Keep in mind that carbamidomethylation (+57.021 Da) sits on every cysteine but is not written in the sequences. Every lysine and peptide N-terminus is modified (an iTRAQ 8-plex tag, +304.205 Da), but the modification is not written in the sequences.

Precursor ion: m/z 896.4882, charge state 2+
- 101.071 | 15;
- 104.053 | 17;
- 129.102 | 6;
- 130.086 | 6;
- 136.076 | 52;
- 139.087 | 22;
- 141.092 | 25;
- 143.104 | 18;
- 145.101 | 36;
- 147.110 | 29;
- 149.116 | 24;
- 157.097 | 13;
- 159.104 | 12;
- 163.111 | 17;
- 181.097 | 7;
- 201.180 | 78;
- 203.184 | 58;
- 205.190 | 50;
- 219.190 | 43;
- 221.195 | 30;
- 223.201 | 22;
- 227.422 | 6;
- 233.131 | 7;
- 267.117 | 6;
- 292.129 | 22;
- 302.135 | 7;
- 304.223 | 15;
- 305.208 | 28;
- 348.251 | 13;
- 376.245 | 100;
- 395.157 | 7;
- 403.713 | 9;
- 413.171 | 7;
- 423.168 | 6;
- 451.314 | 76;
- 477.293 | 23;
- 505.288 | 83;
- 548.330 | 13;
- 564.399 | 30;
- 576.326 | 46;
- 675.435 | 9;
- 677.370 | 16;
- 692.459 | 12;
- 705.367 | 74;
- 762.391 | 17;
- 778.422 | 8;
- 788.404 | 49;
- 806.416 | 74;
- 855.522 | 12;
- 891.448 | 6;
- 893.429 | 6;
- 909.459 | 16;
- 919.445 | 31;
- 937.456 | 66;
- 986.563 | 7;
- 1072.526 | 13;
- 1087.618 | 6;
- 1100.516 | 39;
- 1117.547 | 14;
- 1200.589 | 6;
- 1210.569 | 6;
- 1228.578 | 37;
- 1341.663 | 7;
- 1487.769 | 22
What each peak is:
101.071,imm Q
104.053,imm M
136.076,imm Y
292.129,internal YQ
302.135,internal AET
348.251,a1
376.245,b1
423.168,internal MYQ
451.314,y1
477.293,a2
505.288,b2
548.330,a3
564.399,y2
576.326,b3
675.435,y3-NH3
677.370,a4
692.459,y3
705.367,b4
778.422,a5
788.404,b5-H2O
806.416,b5
855.522,y4
909.459,a6
919.445,b6-H2O
937.456,b6
986.563,y5
1072.526,a7
1087.618,y6
1100.516,b7
1200.589,a8
1210.569,b8-H2O
1228.578,b8
1341.663,b9
Likeliest peptide: AEAETMYQIK (99%)
Elemental formula: C65[13C]14H130N18[15N]2O24S | Error: -4.4 ppm | Bond coverage: 9 of 9 | Neutral mass: 1790.962 Da | Order taken from the database: none

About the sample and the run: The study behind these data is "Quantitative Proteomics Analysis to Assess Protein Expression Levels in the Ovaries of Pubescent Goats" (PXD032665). The material is from Capra hircus. Experimental condition: strain: Anhui white goat; material: ovary; itraq mix: prepubertal and pubertal ovaries. Proteins were proteolysed with trypsin. The mass spectrometer used for acquisition was Q Exactive HF.